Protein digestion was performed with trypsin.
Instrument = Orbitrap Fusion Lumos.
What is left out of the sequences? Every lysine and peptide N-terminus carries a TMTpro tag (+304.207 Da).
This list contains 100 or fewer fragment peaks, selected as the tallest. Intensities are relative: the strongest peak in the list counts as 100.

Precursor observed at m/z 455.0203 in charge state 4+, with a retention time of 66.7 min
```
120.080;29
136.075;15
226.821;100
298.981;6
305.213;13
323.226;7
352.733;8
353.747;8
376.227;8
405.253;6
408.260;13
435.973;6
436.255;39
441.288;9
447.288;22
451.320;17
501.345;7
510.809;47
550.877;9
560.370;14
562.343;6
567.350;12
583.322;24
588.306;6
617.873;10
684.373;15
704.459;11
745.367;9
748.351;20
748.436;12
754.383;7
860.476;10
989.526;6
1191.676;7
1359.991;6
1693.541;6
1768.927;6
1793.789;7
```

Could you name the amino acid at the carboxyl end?
Residue: lysine (K).

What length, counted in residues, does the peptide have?
The peptide has 10 residues.

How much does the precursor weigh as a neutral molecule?
Taking the proton mass 1.00728 off the m/z and then multiplying by 4 gives 1816.052 Da.

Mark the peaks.
451.320	y1
353.747	y3++
510.809	y6++
567.350	y7++
617.873	y8++
436.255	b1
583.322	b2
684.373	b3
408.260	a1
120.080	Imm-F
305.213	cleaved tag

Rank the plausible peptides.
MFTINAEVRK
Reliability: very strong, 99%

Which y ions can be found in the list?
y1, y3, y6, y7 and y8.

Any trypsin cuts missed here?
1 skipped, after R9.

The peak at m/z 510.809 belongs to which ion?
m/z 510.809 is assigned as y6++, that is, the last 6 residues (NAEVRK), charge 2+.

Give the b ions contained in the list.
b1, b2 and b3.